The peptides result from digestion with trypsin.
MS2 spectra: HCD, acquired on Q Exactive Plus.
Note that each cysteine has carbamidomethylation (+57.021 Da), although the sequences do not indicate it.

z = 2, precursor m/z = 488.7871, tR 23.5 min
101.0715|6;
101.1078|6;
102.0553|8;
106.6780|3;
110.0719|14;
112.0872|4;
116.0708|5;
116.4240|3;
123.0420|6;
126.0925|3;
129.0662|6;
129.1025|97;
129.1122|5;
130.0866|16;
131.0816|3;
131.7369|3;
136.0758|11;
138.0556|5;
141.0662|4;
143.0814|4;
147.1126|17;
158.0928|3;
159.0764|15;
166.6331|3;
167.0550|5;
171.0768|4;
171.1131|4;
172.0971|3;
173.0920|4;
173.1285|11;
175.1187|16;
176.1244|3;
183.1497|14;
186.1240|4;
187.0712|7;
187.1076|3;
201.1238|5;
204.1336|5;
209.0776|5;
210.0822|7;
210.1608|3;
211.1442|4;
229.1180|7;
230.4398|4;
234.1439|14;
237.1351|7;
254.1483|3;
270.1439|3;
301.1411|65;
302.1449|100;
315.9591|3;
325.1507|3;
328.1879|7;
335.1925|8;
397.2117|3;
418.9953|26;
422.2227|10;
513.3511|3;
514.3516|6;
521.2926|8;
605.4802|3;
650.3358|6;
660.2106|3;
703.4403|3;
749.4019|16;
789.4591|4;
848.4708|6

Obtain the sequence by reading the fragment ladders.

The precursor appears at m/z 488.7871 with charge 2+; its neutral mass is 975.560 Da.

y series, reading in from the C-terminus, initial value water plus a proton (19.018):
y1 147.1126: +128.0948 = K
y2 234.1439: +87.0313 = S
y3 335.1925: +101.0486 = T
y4 422.2227: +87.0302 = S
y5 521.2926: +99.0699 = V
y6 650.3358: +129.0432 = E
y7 749.4019: +99.0661 = V
y8 848.4708: +99.0689 = V
Subtract the last y ion from the whole peptide (MH+): 128.10 = K

The matched peptide is KVVEVSTSK, calculated mass 975.560 Da.

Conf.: 99%
Identified fragments: 101.1078 a1; 102.0553 imm(E); 129.1025 y1-H2O; 130.0866 y1-NH3; 147.1126 y1; 210.1608 b2-H2O; 211.1442 b2-NH3; 234.1439 y2; 335.1925 y3; 422.2227 y4; 521.2926 y5; 650.3358 y6; 749.4019 y7; 848.4708 y8